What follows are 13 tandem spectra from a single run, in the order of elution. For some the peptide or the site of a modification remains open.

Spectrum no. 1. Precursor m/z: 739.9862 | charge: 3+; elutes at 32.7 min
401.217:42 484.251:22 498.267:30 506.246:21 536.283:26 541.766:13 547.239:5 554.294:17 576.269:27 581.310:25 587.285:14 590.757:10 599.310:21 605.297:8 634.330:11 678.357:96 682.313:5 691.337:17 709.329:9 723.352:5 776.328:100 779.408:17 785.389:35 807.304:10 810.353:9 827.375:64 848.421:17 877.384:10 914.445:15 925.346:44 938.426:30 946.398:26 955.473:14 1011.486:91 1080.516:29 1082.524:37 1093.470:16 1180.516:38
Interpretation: N[Deamidated]GSPNKQPS[Phospho]SEPEWTPEPR
Estimated confidence: moderate
Not ruled out: NGSPN[Deamidated]KQPS[Phospho]SEPEWTPEPR - very low
Taxon: Homo sapiens
Fragment matches (best match):
401.217 42 y3
484.251 22 ?
498.267 30 y4
506.246 21 y8++
536.283 26 ?
541.766 13 ?
547.239 5 ?
554.294 17 ?
576.269 27 ?
581.310 25 y5-H2O
587.285 14 ?
590.757 10 ?
599.310 21 y5
605.297 8 ?
634.330 11 ?
678.357 96 ?
682.313 5 ?
691.337 17 ?
709.329 9 b7-H2O
723.352 5 ?
776.328 100 ?
779.408 17 ?
785.389 35 y6
807.304 10 ?
810.353 9 y13++
827.375 64 ?
848.421 17 ?
877.384 10 ?
914.445 15 y7
925.346 44 ?
938.426 30 ?
946.398 26 ?
955.473 14 ?
1011.486 91 y8
1080.516 29 ?
1082.524 37 ?
1093.470 16 ?
1180.516 38 ?

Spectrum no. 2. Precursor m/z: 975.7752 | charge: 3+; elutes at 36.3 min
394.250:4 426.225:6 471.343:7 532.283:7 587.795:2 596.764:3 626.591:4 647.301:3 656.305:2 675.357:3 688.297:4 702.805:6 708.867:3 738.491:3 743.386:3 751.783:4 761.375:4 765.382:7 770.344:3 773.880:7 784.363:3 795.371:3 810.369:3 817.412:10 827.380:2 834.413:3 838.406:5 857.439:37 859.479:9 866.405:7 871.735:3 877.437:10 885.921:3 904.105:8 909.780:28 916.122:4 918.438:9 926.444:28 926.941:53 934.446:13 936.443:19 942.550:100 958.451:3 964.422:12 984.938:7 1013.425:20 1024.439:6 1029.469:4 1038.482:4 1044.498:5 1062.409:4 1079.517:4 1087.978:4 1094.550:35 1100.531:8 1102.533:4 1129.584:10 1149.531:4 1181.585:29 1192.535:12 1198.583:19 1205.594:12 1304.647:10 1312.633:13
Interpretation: T[Phospho]PNLVKHSPSEDKMSPAS[Phospho]PIDDIER picked at isotope +2
Estimated confidence: low
Not ruled out: TPNLVKHS[Phospho]PSEDKMSPAS[Phospho]PIDDIER picked at isotope +2 - very low
Taxon: Homo sapiens
Fragment matches (best match):
394.250 4 ?
426.225 6 ?
471.343 7 ?
532.283 7 y4
587.795 2 ?
596.764 3 y10++
626.591 4 ?
647.301 3 y5
656.305 2 ?
675.357 3 ?
688.297 4 internal PSEDKM
702.805 6 ?
708.867 3 ?
738.491 3 ?
743.386 3 ?
751.783 4 ?
761.375 4 ?
765.382 7 ?
770.344 3 ?
773.880 7 b14-H3PO4++
784.363 3 ?
795.371 3 ?
810.369 3 ?
817.412 10 b15-H3PO4++
827.380 2 y14++
834.413 3 ?
838.406 5 ?
857.439 37 y7
859.479 9 b8-H3PO4
866.405 7 b15++
871.735 3 ?
877.437 10 ?
885.921 3 ?
904.105 8 ?
909.780 28 ?
916.122 4 ?
918.438 9 ?
926.444 28 y8-H3PO4
926.941 53 ?
934.446 13 ?
936.443 19 ?
942.550 100 ?
958.451 3 ?
964.422 12 ?
984.938 7 b18-H3PO4++
1013.425 20 ?
1024.439 6 y8
1029.469 4 ?
1038.482 4 ?
1044.498 5 ?
1062.409 4 ?
1079.517 4 ?
1087.978 4 ?
1094.550 35 y10-H3PO4
1100.531 8 ?
1102.533 4 ?
1129.584 10 ?
1149.531 4 ?
1181.585 29 y11-H3PO4
1192.535 12 y10
1198.583 19 ?
1205.594 12 ?
1304.647 10 ?
1312.633 13 y12-H3PO4

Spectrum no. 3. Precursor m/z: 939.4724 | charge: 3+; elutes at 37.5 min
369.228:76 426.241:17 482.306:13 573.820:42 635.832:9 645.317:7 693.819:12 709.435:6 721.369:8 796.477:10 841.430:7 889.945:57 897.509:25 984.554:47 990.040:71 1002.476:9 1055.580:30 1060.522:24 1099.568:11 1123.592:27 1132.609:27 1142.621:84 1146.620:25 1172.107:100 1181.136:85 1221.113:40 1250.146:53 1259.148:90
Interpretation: TVSS[Phospho]PPTSPRPGSAATVSASTSNIIPPR picked at isotope +1
Estimated confidence: low
Not ruled out: TVSSPPTS[Phospho]PRPGSAATVSASTSNIIPPR picked at isotope +1 - very low; TVS[Phospho]SPPTSPRPGSAATVSASTSNIIPPR picked at isotope +1 - very low
Taxon: Homo sapiens
Fragment matches (best match):
369.228 76 y3
426.241 17 ?
482.306 13 y4
573.820 42 ?
635.832 9 ?
645.317 7 ?
693.819 12 ?
709.435 6 y6
721.369 8 ?
796.477 10 y7
841.430 7 ?
889.945 57 ?
897.509 25 y8
984.554 47 y9
990.040 71 y20++
1002.476 9 ?
1055.580 30 y10
1060.522 24 ?
1099.568 11 ?
1123.592 27 y23-H2O++
1132.609 27 y23++
1142.621 84 y11
1146.620 25 ?
1172.107 100 y24-H2O++
1181.136 85 y24++
1221.113 40 ?
1250.146 53 ?
1259.148 90 y26-H3PO4++

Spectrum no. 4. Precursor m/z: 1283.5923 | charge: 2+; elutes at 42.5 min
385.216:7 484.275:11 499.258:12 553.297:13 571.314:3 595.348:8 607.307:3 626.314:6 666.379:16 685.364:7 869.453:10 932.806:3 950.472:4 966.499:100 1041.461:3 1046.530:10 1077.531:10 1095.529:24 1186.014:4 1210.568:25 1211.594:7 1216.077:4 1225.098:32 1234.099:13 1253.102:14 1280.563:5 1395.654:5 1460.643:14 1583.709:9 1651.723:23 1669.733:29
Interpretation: VAELALSLSS[Phospho]TSDDEPPSSVSHGAK picked at isotope +2
Estimated confidence: very low
Not ruled out: VAELALSLS[Phospho]STSDDEPPSSVSHGAK picked at isotope +2 - very low; VAELALS[Phospho]LSSTSDDEPPSSVSHGAK picked at isotope +2 - very low; VAELALSLSSTS[Phospho]DDEPPSSVSHGAK picked at isotope +2 - very low
Fragment matches (best match):
385.216 7 ?
484.275 11 b5
499.258 12 y5
553.297 13 ?
571.314 3 ?
595.348 8 ?
607.307 3 ?
626.314 6 ?
666.379 16 b7-H2O
685.364 7 y7
869.453 10 y9
932.806 3 ?
950.472 4 ?
966.499 100 y10
1041.461 3 ?
1046.530 10 ?
1077.531 10 y11-H2O
1095.529 24 y11
1186.014 4 ?
1210.568 25 y12
1211.594 7 ?
1216.077 4 ?
1225.098 32 ?
1234.099 13 ?
1253.102 14 ?
1280.563 5 ?
1395.654 5 ?
1460.643 14 ?
1583.709 9 ?
1651.723 23 ?
1669.733 29 y17-H3PO4

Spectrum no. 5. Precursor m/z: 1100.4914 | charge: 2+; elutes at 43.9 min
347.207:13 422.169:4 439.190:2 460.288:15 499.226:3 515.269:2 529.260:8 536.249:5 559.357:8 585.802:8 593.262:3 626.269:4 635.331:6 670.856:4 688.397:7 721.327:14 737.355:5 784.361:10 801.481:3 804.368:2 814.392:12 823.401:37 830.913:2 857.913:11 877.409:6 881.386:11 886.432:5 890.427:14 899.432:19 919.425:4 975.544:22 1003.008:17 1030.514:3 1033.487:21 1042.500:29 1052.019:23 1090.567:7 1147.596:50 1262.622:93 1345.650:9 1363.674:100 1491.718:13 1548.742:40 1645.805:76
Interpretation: S[Phospho]QATSPGQTN[Deamidated]GDSSLEVLATR
Estimated confidence: high
Monoisotopic mass: 2198.9693 Da
Precursor mass error: -0.5 ppm
Taxon: Homo sapiens
Fragment matches:
347.207 13 y3
422.169 4 ?
439.190 2 ?
460.288 15 y4
499.226 3 ?
515.269 2 ?
529.260 8 ?
536.249 5 ?
559.357 8 y5
585.802 8 ?
593.262 3 ?
626.269 4 ?
635.331 6 ?
670.856 4 ?
688.397 7 y6
721.327 14 ?
737.355 5 y14-H2O++
784.361 10 ?
801.481 3 y7
804.368 2 ?
814.392 12 y16-H2O++
823.401 37 y16++
830.913 2 ?
857.913 11 y17-H2O++
877.409 6 ?
881.386 11 ?
886.432 5 ?
890.427 14 ?
899.432 19 ?
919.425 4 ?
975.544 22 y9
1003.008 17 ?
1030.514 3 ?
1033.487 21 ?
1042.500 29 ?
1052.019 23 ?
1090.567 7 y10
1147.596 50 y11
1262.622 93 y12
1345.650 9 y13-H2O
1363.674 100 y13
1491.718 13 y14
1548.742 40 y15
1645.805 76 y16

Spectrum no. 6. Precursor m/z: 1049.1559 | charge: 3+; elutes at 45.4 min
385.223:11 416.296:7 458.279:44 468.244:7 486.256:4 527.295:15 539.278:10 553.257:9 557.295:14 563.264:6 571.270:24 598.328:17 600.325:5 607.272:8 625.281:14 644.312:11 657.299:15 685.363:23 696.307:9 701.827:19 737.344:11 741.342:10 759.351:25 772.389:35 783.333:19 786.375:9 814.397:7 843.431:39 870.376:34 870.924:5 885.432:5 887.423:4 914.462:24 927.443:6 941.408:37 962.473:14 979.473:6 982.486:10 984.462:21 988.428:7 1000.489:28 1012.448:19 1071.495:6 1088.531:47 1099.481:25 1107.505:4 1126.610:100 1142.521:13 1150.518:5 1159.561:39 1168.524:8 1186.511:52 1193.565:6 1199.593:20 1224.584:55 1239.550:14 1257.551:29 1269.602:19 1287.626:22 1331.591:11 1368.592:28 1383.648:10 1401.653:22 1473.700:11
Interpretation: TSPVTASDPAGPSYAAATLQASSAASSAS[Phospho]PVSR picked at isotope +2
Estimated confidence: very high
Monoisotopic mass: 3142.4456 Da
Taxon: Homo sapiens
Fragment matches:
385.223 11 ?
416.296 7 ?
458.279 44 y4
468.244 7 b5-H2O
486.256 4 b5
527.295 15 y5-H3PO4
539.278 10 b6-H2O
553.257 9 ?
557.295 14 b6
563.264 6 ?
571.270 24 internal PVTASD
598.328 17 y6-H3PO4
600.325 5 ?
607.272 8 ?
625.281 14 y5
644.312 11 ?
657.299 15 ?
685.363 23 y7-H3PO4
696.307 9 y6
701.827 19 ?
737.344 11 ?
741.342 10 b8-H2O
759.351 25 b8
772.389 35 y8-H3PO4
783.333 19 y7
786.375 9 ?
814.397 7 ?
843.431 39 y9-H3PO4
870.376 34 y8
870.924 5 ?
885.432 5 ?
887.423 4 ?
914.462 24 y10-H3PO4
927.443 6 b10
941.408 37 y9
962.473 14 ?
979.473 6 ?
982.486 10 ?
984.462 21 b11
988.428 7 ?
1000.489 28 ?
1012.448 19 y10
1071.495 6 y22-H2O++
1088.531 47 y12-H3PO4
1099.481 25 y11
1107.505 4 ?
1126.610 100 ?
1142.521 13 ?
1150.518 5 ?
1159.561 39 y13-H3PO4
1168.524 8 ?
1186.511 52 y12
1193.565 6 ?
1199.593 20 ?
1224.584 55 ?
1239.550 14 y13-H2O
1257.551 29 y13
1269.602 19 ?
1287.626 22 y14-H3PO4
1331.591 11 ?
1368.592 28 y14-NH3
1383.648 10 ?
1401.653 22 ?
1473.700 11 b16

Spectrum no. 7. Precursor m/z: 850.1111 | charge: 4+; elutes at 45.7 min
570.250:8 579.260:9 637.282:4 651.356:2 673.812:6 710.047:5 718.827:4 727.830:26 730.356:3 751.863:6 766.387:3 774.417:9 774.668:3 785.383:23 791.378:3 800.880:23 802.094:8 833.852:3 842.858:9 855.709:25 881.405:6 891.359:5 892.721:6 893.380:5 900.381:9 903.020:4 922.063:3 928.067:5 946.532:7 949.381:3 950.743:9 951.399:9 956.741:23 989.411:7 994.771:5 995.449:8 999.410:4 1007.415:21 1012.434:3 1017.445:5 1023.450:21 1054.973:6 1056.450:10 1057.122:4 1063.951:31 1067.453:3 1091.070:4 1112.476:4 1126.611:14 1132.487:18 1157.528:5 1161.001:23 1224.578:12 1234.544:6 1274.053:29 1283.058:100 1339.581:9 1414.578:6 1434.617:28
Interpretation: no peptide assigned

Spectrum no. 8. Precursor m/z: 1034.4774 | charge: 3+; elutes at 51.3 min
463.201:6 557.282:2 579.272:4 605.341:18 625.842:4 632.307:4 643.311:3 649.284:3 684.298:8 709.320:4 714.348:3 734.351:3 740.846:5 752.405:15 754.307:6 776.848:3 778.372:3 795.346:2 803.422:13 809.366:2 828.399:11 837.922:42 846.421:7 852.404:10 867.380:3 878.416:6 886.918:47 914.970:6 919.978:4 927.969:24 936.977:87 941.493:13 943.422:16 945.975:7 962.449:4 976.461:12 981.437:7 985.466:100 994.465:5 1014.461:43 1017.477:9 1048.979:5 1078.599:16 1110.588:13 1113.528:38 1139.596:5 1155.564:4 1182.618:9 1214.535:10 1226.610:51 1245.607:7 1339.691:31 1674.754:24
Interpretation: TTPPEAAQNGQS[Phospho]PM[Oxidation]AALILVADNAGGSHASK picked at isotope +1
Estimated confidence: low
Not ruled out: T[Phospho]TPPEAAQN[Deamidated]GQSPM[Oxidation]AALILVADNAGGSHASK - very low; TT[Phospho]PPEAAQNGQSPM[Oxidation]AALILVADNAGGSHASK picked at isotope +1 - very low
Taxon: Homo sapiens
Fragment matches (best match):
463.201 6 y10-H2O++
557.282 2 ?
579.272 4 b6-H2O
605.341 18 ?
625.842 4 ?
632.307 4 ?
643.311 3 y7
649.284 3 ?
684.298 8 ?
709.320 4 ?
714.348 3 y8
734.351 3 ?
740.846 5 ?
752.405 15 ?
754.307 6 ?
776.848 3 ?
778.372 3 b8-H2O
795.346 2 ?
803.422 13 ?
809.366 2 ?
828.399 11 y9
837.922 42 ?
846.421 7 ?
852.404 10 ?
867.380 3 ?
878.416 6 ?
886.918 47 ?
914.970 6 ?
919.978 4 y19++
927.969 24 ?
936.977 87 ?
941.493 13 ?
943.422 16 y10
945.975 7 ?
962.449 4 ?
976.461 12 ?
981.437 7 ?
985.466 100 ?
994.465 5 y20-H2O++
1014.461 43 y11
1017.477 9 ?
1048.979 5 ?
1078.599 16 ?
1110.588 13 ?
1113.528 38 y12
1139.596 5 ?
1155.564 4 ?
1182.618 9 ?
1214.535 10 ?
1226.610 51 y13
1245.607 7 ?
1339.691 31 y14
1674.754 24 ?

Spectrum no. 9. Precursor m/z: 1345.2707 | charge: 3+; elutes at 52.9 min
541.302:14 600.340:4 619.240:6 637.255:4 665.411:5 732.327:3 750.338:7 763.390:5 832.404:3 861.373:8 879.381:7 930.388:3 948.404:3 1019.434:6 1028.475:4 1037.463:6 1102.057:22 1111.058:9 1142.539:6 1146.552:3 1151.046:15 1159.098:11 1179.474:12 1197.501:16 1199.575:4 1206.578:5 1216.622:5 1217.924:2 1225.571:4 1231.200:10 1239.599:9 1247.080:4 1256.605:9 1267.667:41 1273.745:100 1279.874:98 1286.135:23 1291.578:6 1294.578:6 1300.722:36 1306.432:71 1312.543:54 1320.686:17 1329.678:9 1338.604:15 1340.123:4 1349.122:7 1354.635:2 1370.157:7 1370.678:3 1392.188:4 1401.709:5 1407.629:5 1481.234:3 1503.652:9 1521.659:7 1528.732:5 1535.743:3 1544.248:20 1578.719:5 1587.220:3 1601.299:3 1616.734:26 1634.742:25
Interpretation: EGPTDHLESAC[Carbamidomethyl]PLNLPLQNNHTAADMYLS[Phospho]PVRS[Phospho]PK picked at isotope +1
Estimated confidence: high
Monoisotopic mass: 4031.7948 Da
Taxon: Homo sapiens
Fragment matches:
541.302 14 ?
600.340 4 ?
619.240 6 b6-H2O
637.255 4 b6
665.411 5 y6-H3PO4
732.327 3 b7-H2O
750.338 7 b7
763.390 5 y6
832.404 3 y7-H3PO4
861.373 8 b8-H2O
879.381 7 b8
930.388 3 y7
948.404 3 b9-H2O
1019.434 6 b10-H2O
1028.475 4 ?
1037.463 6 b10
1102.057 22 ?
1111.058 9 ?
1142.539 6 ?
1146.552 3 ?
1151.046 15 y20-H3PO4++
1159.098 11 ?
1179.474 12 b11-H2O
1197.501 16 b11
1199.575 4 ?
1206.578 5 ?
1216.622 5 ?
1217.924 2 ?
1225.571 4 ?
1231.200 10 ?
1239.599 9 y10-H3PO4
1247.080 4 b23-NH3++
1256.605 9 ?
1267.667 41 ?
1273.745 100 ?
1279.874 98 ?
1286.135 23 ?
1291.578 6 ?
1294.578 6 ?
1300.722 36 ?
1306.432 71 ?
1312.543 54 ?
1320.686 17 ?
1329.678 9 ?
1338.604 15 ?
1340.123 4 b25-NH3++
1349.122 7 ?
1354.635 2 y11-H3PO4
1370.157 7 y23++
1370.678 3 ?
1392.188 4 ?
1401.709 5 ?
1407.629 5 b13
1481.234 3 ?
1503.652 9 b14-H2O
1521.659 7 b14
1528.732 5 y27-H3PO4++
1535.743 3 ?
1544.248 20 ?
1578.719 5 ?
1587.220 3 ?
1601.299 3 ?
1616.734 26 b15-H2O
1634.742 25 b15

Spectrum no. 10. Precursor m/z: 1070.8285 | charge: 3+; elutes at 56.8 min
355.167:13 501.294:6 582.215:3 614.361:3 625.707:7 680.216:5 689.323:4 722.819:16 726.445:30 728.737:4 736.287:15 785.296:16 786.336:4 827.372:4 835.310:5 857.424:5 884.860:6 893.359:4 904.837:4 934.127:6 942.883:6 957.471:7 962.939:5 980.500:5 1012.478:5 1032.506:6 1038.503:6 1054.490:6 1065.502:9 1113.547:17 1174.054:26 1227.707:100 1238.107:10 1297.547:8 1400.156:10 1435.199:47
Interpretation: HDSS[Phospho]GSGHS[Phospho]AFEPLVASGVPASFVPKPGSLK picked at isotope +1
Estimated confidence: very low
Not ruled out: HDS[Phospho]SGSGHS[Phospho]AFEPLVASGVPASFVPKPGSLK picked at isotope +1 - very low; HDSSGS[Phospho]GHS[Phospho]AFEPLVASGVPASFVPKPGSLK picked at isotope +1 - very low; HDS[Phospho]SGS[Phospho]GHSAFEPLVASGVPASFVPKPGSLK picked at isotope +1 - very low
Fragment matches (best match):
355.167 13 ?
501.294 6 y5
582.215 3 ?
614.361 3 y12++
625.707 7 ?
680.216 5 b12++
689.323 4 ?
722.819 16 ?
726.445 30 y7
728.737 4 b13++
736.287 15 b14-H3PO4++
785.296 16 ?
786.336 4 ?
827.372 4 ?
835.310 5 ?
857.424 5 ?
884.860 6 ?
893.359 4 b18-H3PO4++
904.837 4 b17-H2O++
934.127 6 ?
942.883 6 b19-H3PO4++
957.471 7 ?
962.939 5 ?
980.500 5 ?
1012.478 5 ?
1032.506 6 ?
1038.503 6 ?
1054.490 6 ?
1065.502 9 ?
1113.547 17 ?
1174.054 26 ?
1227.707 100 y12
1238.107 10 ?
1297.547 8 ?
1400.156 10 ?
1435.199 47 ?

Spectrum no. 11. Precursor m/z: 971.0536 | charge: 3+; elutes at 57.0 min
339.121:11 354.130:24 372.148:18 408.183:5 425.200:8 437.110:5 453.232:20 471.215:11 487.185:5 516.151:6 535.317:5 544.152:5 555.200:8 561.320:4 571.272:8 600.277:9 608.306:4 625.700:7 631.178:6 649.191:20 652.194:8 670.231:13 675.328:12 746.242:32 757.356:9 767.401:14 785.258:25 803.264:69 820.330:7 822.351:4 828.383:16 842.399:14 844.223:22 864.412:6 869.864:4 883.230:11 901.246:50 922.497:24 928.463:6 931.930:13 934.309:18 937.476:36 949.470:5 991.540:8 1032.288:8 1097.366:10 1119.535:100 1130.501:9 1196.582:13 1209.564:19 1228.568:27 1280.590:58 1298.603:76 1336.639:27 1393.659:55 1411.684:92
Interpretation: ENQVVELHYDAIC[Carbamidomethyl]QYM[Oxidation]GPS[Phospho]DTDDD picked at isotope +1
Estimated confidence: low
Not ruled out: ENQVVELHYDAIC[Carbamidomethyl]QYM[Oxidation]GPSDT[Phospho]DDD picked at isotope +1 - very low
Taxon: Homo sapiens
Fragment matches (best match):
339.121 11 ?
354.130 24 ?
372.148 18 b3
408.183 5 ?
425.200 8 ?
437.110 5 internal GPS[Phospho]D
453.232 20 ?
471.215 11 b4
487.185 5 ?
516.151 6 ?
535.317 5 ?
544.152 5 ?
555.200 8 ?
561.320 4 ?
571.272 8 ?
600.277 9 ?
608.306 4 ?
625.700 7 ?
631.178 6 ?
649.191 20 y6-H3PO4
652.194 8 ?
670.231 13 ?
675.328 12 ?
746.242 32 y7-H3PO4
757.356 9 ?
767.401 14 ?
785.258 25 ?
803.264 69 y8-H3PO4
820.330 7 ?
822.351 4 ?
828.383 16 ?
842.399 14 ?
844.223 22 y7
864.412 6 ?
869.864 4 ?
883.230 11 y8-H2O
901.246 50 y8
922.497 24 ?
928.463 6 ?
931.930 13 b15++
934.309 18 ?
937.476 36 ?
949.470 5 b8
991.540 8 ?
1032.288 8 ?
1097.366 10 ?
1119.535 100 ?
1130.501 9 ?
1196.582 13 ?
1209.564 19 b10-H2O
1228.568 27 ?
1280.590 58 b11-H2O
1298.603 76 b11
1336.639 27 ?
1393.659 55 b12-H2O
1411.684 92 b12

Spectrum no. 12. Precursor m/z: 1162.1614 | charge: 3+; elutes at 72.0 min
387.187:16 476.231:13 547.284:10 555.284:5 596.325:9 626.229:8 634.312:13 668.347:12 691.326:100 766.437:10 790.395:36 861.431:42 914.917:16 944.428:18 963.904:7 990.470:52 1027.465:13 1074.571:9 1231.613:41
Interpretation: NVLSS[Phospho]LAVYAEDS[Phospho]EPESDGEAGIEAVGSAAEEK picked at isotope +1
Estimated confidence: very low
Not ruled out: NVLS[Phospho]SLAVYAEDS[Phospho]EPESDGEAGIEAVGSAAEEK picked at isotope +1 - very low; NVLSS[Phospho]LAVYAEDSEPES[Phospho]DGEAGIEAVGSAAEEK picked at isotope +1 - very low; NVLS[Phospho]SLAVYAEDSEPES[Phospho]DGEAGIEAVGSAAEEK picked at isotope +1 - very low
Fragment matches (best match):
387.187 16 y3-H2O
476.231 13 y4
547.284 10 ?
555.284 5 ?
596.325 9 ?
626.229 8 ?
634.312 13 y6
668.347 12 ?
691.326 100 y7
766.437 10 b8-H3PO4
790.395 36 y8
861.431 42 y9
914.917 16 y19-NH3++
944.428 18 ?
963.904 7 ?
990.470 52 y10
1027.465 13 ?
1074.571 9 ?
1231.613 41 y13

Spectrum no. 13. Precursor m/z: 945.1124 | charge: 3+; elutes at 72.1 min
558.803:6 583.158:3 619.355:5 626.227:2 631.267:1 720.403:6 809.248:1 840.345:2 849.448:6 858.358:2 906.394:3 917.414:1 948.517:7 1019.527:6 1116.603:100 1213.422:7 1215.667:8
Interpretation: no peptide assigned

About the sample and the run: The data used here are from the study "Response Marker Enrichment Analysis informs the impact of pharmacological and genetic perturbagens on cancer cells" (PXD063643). Origin (species): Homo sapiens. Recorded for this sample: strain: P31/FUJ; material: acute myeloid leukaemia cell line cells; health: acute myeloid leukaemia; extract: phosphopeptide enrichment (TiO2). Digestion: trypsin. These spectra were measured on Q Exactive.